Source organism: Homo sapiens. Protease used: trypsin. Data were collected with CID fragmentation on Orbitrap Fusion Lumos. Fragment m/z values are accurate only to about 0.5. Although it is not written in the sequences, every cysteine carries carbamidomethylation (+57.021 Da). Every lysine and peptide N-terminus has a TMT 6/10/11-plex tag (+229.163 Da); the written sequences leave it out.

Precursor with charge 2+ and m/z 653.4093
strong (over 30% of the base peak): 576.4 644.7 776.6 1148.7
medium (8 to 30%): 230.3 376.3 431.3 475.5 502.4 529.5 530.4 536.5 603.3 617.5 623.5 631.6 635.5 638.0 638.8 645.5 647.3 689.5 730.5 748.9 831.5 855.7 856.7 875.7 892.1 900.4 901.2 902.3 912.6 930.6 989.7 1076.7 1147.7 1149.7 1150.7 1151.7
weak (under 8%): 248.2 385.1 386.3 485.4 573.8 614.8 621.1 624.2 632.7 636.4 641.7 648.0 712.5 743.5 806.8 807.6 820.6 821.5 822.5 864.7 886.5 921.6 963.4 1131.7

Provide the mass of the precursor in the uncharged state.
Result 1304.804 Da; calc: (m/z − 1.00728) × 2.

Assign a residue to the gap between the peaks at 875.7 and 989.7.
With a residue mass of 114.0, asparagine (N) matches the gap of 114.0.

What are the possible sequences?
1. SNVSITVK 0.99

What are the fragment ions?
  376.3 y1
  475.5 y2
  576.4 y3
  689.5 y4
  776.6 y5
  875.7 y6
  989.7 y7
  431.3 b2
  530.4 b3
  617.5 b4
  730.5 b5
  831.5 b6
  930.6 b7
  712.5 b5-H2O
  912.6 b7-H2O
  502.4 a3
  644.7 precursor-H2O++